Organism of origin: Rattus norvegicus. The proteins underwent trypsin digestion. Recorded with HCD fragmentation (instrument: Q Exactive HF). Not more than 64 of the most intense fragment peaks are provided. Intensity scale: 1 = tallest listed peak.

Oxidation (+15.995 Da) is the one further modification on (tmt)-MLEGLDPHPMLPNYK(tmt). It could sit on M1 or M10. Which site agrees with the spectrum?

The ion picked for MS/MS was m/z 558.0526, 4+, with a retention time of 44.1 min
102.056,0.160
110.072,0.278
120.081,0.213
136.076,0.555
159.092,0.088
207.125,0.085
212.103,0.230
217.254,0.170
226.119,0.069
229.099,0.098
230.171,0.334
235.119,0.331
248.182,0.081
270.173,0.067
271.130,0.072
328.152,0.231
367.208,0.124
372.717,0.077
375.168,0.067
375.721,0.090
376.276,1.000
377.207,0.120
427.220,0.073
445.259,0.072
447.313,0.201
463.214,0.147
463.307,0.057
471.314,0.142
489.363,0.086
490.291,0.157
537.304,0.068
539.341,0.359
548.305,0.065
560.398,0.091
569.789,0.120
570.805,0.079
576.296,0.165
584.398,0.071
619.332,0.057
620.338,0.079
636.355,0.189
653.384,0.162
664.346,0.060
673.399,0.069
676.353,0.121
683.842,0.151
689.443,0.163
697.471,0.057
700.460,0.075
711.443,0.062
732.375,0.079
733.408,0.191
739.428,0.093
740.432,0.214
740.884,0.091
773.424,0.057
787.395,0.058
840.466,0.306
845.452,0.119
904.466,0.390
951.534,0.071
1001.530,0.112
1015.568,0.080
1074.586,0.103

There is a fit between b2 at 490.291, b4 at 676.353 and b6 at 904.466 and M1, and none between b2 at 490.291, b4 at 676.353 and b6 at 904.466 and M10. The site turns out to be M1: (tmt)-M(ox)LEGLDPHPMLPNYK(tmt).

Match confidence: 0.99
Peak assignments: 102.056 is E immonium | 110.072 is H immonium | 136.076 is Y immonium | 207.125 is int(PH-CO) | 212.103 is int(PN) | 229.099 is int(PM) | 230.171 is cleaved tag | 235.119 is int(PH) | 270.173 is y2++ | 367.208 is y4-NH3++ | 375.168 is int(PNY) | 375.721 is y4++ | 376.276 is y1 | 377.207 is b1 | 463.214 is int(PHPM) | 490.291 is b2 | 539.341 is y2 | 569.789 is b8++ | 576.296 is int(PHPML) | 619.332 is b3 | 636.355 is y3-NH3 | 653.384 is y3 | 676.353 is b4 | 683.842 is b10++ | 733.408 is y4-NH3 | 840.466 is b6-CH4SO | 904.466 is b6 | 1001.530 is b7 | 1074.586 is y7-NH3